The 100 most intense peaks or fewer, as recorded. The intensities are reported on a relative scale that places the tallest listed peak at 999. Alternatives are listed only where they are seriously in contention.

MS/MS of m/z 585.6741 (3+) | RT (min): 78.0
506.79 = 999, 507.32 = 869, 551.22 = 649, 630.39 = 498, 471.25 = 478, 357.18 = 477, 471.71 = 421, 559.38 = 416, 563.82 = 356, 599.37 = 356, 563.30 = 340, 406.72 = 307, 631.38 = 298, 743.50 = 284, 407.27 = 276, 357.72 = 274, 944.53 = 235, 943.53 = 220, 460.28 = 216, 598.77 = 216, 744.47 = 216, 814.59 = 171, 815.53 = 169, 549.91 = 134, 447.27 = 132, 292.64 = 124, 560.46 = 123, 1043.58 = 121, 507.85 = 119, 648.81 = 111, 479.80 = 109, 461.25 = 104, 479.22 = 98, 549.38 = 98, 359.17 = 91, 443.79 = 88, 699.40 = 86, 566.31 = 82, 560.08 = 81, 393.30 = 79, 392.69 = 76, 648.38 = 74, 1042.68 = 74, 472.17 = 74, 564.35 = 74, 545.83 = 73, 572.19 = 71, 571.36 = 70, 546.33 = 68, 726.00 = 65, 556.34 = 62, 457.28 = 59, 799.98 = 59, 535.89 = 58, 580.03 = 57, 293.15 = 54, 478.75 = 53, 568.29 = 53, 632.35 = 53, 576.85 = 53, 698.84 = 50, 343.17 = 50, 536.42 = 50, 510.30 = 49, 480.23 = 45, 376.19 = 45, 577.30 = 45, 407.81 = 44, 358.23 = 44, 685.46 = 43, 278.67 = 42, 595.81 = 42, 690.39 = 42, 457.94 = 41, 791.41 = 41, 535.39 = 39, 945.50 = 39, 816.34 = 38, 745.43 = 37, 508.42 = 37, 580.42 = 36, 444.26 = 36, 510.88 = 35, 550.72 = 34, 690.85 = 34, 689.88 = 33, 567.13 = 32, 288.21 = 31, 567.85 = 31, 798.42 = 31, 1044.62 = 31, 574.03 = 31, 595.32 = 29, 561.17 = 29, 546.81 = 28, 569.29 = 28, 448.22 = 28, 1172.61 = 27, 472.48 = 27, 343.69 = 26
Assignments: b7 2+ 506.79, y6 630.39, b6 2+ 471.25, b4 2+ 357.18, y5 559.38, b8 2+ 563.30, b5 2+ 406.72, y7 743.50, y9 943.53, y4 460.28, b9 2+ 598.77, y8 814.59, b2 447.27, b3 2+ 292.64, b10 2+ 648.81, y3 359.17, b3-H2O 566.31, y10 1042.68, a3 556.34, b11 2+ 698.84, b1 376.19, b3-H2O isotope 567.13, y2 288.21, b2 isotope 448.22
Rank 1: [+304.2071]-AAHEVEAIAVTALR (confidence 0.99)
Modified residues: a TMTpro tag on the N-terminus
Formula: C71[13C]7H132N20[15N]2O23
Theoretical neutral mass: 1754.0011 Da
Error: -0.4 ppm
Backbone bonds with an ion: 12 of 13
Source protein: Putative periplasmic protein kinase ArgK and related GTPases of G3E family (KY5_5518, A0A291QG88)
Residues: 265-278
Precursor neutral mass: 1754.000 Da
Order taken from the database: L13-R14

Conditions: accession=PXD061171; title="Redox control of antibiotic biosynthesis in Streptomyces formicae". Organism(s): Streptomyces formicae. Recorded for this sample: material: whole-cell biomass; medium: SFM agar; time: 5 days growth. The sample was digested using trypsin. Which instrument and fragmentation? Orbitrap Eclipse and CID. Low-resolution MS/MS; allow 0.5 m/z on fragment masses.